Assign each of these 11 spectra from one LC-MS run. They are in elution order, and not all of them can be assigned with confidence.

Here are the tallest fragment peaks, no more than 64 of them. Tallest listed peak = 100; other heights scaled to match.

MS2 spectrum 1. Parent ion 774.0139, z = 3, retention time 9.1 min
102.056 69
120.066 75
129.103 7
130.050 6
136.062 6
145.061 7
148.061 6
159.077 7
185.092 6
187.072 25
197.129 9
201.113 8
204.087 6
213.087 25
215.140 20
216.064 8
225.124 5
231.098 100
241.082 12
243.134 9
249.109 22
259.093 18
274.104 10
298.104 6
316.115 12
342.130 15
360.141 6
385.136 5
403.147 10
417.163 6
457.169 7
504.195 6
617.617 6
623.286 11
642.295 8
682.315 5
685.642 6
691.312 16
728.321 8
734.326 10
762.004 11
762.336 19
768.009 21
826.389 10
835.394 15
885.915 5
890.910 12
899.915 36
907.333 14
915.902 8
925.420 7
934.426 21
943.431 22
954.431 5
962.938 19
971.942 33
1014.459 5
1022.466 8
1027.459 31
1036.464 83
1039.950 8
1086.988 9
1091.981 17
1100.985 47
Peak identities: 120.07 y1 | 249.11 y2 | 243.13 b2 | 835.39 b14 2+ | 899.92 b15 2+ | 943.43 b16 2+ | 971.94 b17 2+ | 1036.46 b18 2+ | 1100.99 b19 2+ | 231.10 y2-H2O | 360.14 y3-H2O | 417.16 y4-H2O | 504.20 y5-H2O | 1086.99 y19-H2O 2+ | 225.12 b2-H2O | 826.39 b14-H2O 2+ | 890.91 b15-H2O 2+ | 934.43 b16-H2O 2+ | 962.94 b17-H2O 2+ | 1027.46 b18-H2O 2+ | 1091.98 b19-H2O 2+ | 102.06 a1 | 215.14 a2 | 768.01 precursor-H2O 3+ | 145.06 internal-SG | 159.08 internal-GE-CO | 187.07 internal-GE | 241.08 internal-EE-H2O | 259.09 internal-EE | 274.10 internal-ESG | 298.10 internal-GEE-H2O | 316.12 internal-GEE | 403.15 internal-ESGE
Leading candidate: ELEEKTHSREQSSQESGEET
Posterior probability: 0.90

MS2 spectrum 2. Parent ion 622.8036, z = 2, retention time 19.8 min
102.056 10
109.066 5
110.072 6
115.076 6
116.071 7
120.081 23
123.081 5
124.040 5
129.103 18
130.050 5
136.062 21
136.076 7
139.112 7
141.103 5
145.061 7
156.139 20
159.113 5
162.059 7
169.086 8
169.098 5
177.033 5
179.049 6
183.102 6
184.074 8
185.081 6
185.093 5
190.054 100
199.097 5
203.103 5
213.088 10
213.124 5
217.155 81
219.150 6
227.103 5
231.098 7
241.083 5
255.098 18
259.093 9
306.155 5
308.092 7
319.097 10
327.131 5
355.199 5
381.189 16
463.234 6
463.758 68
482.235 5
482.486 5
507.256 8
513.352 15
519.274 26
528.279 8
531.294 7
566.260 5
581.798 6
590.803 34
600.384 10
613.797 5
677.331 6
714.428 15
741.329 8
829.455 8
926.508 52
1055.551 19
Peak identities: 513.35 y4 | 600.38 y5 | 714.43 y6 | 829.46 y7 | 926.51 y8 | 463.76 y8 2+ | 1055.55 y9 | 528.28 y9 2+ | 190.05 b1 | 319.10 b2 | 519.27 y9-H2O 2+ | 255.10 b2-CH4SO | 162.06 a1 | 590.80 precursor-CH4SO 2+ | 613.80 precursor-H2O 2+ | 185.09 internal-SP | 213.09 internal-PD | 227.10 internal-EP | 327.13 internal-PDN | 102.06 Imm-E
Leading candidate: (ac)-M(ox)EPDNSPRKI
Posterior probability: 0.99

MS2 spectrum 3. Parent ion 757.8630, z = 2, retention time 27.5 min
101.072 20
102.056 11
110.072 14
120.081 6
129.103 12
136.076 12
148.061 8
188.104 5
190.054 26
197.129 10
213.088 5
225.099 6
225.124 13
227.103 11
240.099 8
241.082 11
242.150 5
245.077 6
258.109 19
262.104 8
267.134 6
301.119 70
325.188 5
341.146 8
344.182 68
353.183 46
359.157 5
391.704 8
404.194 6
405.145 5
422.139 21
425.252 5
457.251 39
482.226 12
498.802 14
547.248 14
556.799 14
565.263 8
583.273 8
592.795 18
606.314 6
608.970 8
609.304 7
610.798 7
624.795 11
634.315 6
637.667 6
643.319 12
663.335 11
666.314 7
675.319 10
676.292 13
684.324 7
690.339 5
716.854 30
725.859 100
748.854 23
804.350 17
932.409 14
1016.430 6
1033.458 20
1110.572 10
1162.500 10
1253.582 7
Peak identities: 267.13 y2 | 404.19 y3 | 1110.57 y9 | 606.31 y10 2+ | 663.34 y11 2+ | 190.05 b1 | 405.15 b3 | 624.80 b10 2+ | 675.32 b11 2+ | 240.10 b2-CH4SO | 341.15 b3-CH4SO | 676.29 b6-CH4SO | 666.31 b11-H2O 2+ | 725.86 precursor-CH4SO 2+ | 748.85 precursor-H2O 2+ | 110.07 Imm-H | 120.08 Imm-F
Leading candidate: (ac)-M(ox)NTSFTRKSHTF
Posterior probability: 0.99

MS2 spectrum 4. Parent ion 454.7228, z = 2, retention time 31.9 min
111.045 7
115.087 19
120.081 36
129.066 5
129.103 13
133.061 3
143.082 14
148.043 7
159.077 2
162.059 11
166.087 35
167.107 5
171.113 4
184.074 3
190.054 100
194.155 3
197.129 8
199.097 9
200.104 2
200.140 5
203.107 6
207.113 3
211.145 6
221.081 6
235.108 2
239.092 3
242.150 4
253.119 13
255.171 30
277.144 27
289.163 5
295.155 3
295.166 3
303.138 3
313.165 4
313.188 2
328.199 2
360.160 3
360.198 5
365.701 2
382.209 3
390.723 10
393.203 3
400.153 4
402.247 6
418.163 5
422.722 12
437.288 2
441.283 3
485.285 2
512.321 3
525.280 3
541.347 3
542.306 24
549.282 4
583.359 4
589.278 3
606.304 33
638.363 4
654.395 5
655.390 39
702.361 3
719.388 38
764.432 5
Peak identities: 235.11 y2 | 549.28 y5 | 719.39 y7 | 360.20 y7 2+ | 190.05 b1 | 360.16 b3 | 702.36 y7-NH3 | 162.06 a1 | 422.72 precursor-CH4SO 2+
Leading candidate: (ac)-M(ox)VAGTRCL
Posterior probability: 0.75

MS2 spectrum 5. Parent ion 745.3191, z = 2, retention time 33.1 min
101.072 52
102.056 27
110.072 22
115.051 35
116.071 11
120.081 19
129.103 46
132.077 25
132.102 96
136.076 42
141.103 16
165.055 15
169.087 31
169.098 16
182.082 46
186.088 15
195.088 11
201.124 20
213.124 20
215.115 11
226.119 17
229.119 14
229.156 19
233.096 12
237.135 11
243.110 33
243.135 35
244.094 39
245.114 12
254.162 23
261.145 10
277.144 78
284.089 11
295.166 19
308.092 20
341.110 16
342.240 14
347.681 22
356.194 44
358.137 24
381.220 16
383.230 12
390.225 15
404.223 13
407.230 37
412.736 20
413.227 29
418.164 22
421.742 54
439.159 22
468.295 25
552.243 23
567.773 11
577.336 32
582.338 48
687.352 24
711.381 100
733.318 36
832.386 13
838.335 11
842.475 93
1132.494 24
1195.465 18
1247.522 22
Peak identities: 182.08 y1 | 295.17 y2 | 733.32 y6 | 832.39 y7 | 1132.49 y10 | 1247.52 y11 | 115.05 b2 | 243.11 b3 | 358.14 b4 | 1195.47 b12 | 341.11 b4-NH3 | 215.12 a3 | 439.16 internal-GHED | 101.07 Imm-Q | 102.06 Imm-E | 110.07 Imm-H | 136.08 Imm-Y
Leading candidate: GGQDGDQVGHEDLY
Posterior probability: 0.99

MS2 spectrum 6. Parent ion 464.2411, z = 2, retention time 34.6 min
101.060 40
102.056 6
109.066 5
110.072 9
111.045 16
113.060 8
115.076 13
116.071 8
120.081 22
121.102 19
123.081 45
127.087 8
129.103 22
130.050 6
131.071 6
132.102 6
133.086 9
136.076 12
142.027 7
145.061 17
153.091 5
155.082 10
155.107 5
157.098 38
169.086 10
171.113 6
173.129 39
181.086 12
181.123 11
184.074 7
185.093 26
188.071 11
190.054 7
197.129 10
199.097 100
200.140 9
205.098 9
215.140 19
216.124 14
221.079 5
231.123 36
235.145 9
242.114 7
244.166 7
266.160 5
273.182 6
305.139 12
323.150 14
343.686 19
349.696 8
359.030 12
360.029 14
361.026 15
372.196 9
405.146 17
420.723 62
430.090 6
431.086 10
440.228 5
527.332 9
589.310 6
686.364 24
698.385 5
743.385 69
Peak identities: 205.10 y1 | 589.31 y4 | 686.36 y5 | 343.69 y5 2+ | 743.39 y6 | 372.20 y6 2+ | 420.72 y7 2+ | 185.09 b2 | 242.11 b3 | 157.10 a2 | 440.23 internal-GPER | 102.06 Imm-E
Leading candidate: SPGPERVW
Posterior probability: 0.99

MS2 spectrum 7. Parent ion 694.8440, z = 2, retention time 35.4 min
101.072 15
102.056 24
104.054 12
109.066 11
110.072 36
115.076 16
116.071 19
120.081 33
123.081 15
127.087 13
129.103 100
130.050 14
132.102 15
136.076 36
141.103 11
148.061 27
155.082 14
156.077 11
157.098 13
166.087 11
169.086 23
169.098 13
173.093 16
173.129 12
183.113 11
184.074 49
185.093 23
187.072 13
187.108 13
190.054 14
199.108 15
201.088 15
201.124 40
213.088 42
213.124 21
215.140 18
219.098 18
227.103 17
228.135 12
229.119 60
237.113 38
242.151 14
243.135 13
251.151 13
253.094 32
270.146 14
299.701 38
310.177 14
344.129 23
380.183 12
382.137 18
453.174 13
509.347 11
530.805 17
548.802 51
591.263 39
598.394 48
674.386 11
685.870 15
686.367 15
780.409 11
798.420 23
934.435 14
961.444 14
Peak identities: 148.06 y1 | 219.10 y2 | 591.26 y6 | 213.09 b2 | 344.13 b3 | 798.42 b7 | 130.05 y1-H2O | 201.09 y2-H2O | 780.41 b7-H2O | 185.09 a2 | 102.06 Imm-E | 104.05 Imm-M
Leading candidate: PDMVNKIPSSTAE
Posterior probability: 0.90

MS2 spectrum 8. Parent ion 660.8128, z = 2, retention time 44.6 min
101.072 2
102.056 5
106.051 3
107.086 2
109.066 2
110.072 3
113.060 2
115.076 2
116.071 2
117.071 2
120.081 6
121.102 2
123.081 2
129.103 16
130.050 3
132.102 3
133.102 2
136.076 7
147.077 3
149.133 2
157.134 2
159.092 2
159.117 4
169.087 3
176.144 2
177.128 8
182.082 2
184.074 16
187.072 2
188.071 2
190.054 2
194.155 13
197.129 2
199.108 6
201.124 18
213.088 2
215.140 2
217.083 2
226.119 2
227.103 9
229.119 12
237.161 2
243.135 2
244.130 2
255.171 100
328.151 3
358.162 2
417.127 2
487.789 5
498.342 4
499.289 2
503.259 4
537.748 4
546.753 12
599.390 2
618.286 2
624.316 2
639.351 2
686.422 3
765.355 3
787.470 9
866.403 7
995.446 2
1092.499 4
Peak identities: 147.08 y1 | 503.26 y4 | 618.29 y5 | 765.36 y6 | 866.40 y7 | 995.45 y8 | 1092.50 y9 | 546.75 y9 2+ | 229.12 b2 | 130.05 y1-NH3 | 537.75 y9-H2O 2+ | 201.12 a2 | 328.15 internal-PET | 101.07 Imm-Q | 102.06 Imm-E | 120.08 Imm-F
Leading candidate: DLPETFDAREQ
Posterior probability: 0.99

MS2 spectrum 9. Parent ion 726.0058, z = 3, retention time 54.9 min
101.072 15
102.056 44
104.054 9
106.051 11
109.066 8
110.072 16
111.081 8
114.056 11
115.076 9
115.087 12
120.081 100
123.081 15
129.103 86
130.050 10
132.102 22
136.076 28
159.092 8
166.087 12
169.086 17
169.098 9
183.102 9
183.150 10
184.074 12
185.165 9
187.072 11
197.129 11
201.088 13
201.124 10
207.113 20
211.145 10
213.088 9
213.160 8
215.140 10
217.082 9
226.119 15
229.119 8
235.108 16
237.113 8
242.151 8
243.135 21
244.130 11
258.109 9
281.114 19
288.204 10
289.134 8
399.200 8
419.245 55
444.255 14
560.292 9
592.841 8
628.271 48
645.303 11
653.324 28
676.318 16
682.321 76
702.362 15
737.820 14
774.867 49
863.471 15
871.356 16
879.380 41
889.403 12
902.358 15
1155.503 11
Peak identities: 419.25 y3 | 702.36 y6 | 560.29 y9 2+ | 653.32 y11 2+ | 774.87 y14 2+ | 889.40 y17 2+ | 645.30 y18 3+ | 114.06 b1 | 399.20 b3 | 628.27 b6 | 871.36 b9 | 737.82 b14 2+ | 879.38 b17 2+ | 289.13 y2-NH3 | 102.06 Imm-E | 104.05 Imm-M | 120.08 Imm-F
Leading candidate: (ac)-AERGGDGGEGERFNPGELRM
Posterior probability: 0.90

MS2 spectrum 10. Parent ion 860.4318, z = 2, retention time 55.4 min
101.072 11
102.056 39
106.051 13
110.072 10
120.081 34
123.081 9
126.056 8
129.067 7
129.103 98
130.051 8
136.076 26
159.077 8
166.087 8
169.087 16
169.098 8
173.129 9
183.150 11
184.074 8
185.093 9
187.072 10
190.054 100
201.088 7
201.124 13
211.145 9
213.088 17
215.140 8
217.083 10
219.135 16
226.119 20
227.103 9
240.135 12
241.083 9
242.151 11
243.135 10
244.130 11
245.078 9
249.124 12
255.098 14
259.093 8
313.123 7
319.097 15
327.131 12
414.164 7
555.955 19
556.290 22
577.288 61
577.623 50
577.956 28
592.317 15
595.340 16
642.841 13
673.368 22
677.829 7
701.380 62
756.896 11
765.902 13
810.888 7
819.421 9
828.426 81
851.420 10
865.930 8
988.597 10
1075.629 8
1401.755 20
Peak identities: 219.14 y2 | 988.60 y8 | 1075.63 y9 | 595.34 y10 2+ | 1401.76 y12 | 701.38 y12 2+ | 765.90 y13 2+ | 190.05 b1 | 319.10 b2 | 677.83 b11 2+ | 201.12 y2-H2O | 756.90 y13-H2O 2+ | 255.10 b2-CH4SO | 828.43 precursor-CH4SO 2+ | 851.42 precursor-H2O 2+ | 327.13 internal-PDN | 414.16 internal-PDNS | 101.07 Imm-Q | 102.06 Imm-E | 120.08 Imm-F
Leading candidate: (ac)-M(ox)EPDNSPRKIQFTV
Posterior probability: 0.99

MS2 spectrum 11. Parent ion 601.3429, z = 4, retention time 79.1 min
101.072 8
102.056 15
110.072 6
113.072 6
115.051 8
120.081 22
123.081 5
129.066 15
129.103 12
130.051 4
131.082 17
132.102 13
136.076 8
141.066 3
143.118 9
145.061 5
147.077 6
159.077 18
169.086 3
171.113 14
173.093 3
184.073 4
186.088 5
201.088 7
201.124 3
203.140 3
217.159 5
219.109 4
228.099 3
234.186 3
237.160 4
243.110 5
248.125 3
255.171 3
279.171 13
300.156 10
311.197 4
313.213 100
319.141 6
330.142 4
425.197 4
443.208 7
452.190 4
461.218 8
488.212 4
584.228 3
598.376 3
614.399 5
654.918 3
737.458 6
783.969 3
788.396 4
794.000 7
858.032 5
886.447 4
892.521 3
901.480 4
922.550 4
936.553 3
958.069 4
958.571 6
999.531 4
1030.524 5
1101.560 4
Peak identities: 132.10 y1 | 279.17 y2 | 737.46 y13 2+ | 794.00 y14 2+ | 858.03 y15 2+ | 922.55 y16 2+ | 958.07 y17 2+ | 159.08 b2 | 488.21 b6 | 141.07 b2-H2O | 228.10 b3-H2O | 131.08 a2 | 243.11 internal-GGQ | 300.16 internal-LDA | 330.14 internal-SGGQ | 101.07 Imm-Q | 102.06 Imm-E | 120.08 Imm-F | 958.57 y17 2+ isotope
Leading candidate: ASSGGQAEQLDALVKKDKVVVFL
Posterior probability: 0.90

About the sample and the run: Organism(s): Mus musculus. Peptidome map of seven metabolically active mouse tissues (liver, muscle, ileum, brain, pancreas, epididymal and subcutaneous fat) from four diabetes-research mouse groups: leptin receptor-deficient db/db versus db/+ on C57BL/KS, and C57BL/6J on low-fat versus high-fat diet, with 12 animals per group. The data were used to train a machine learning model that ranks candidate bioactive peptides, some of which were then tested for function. Sample details: material: brain; strain: C57BL/KS; genotype: Lepr db/+; health: lean control; time: age 15 weeks. The peptides went into the measurement without being digested by a protease. Peptides were fragmented with HCD.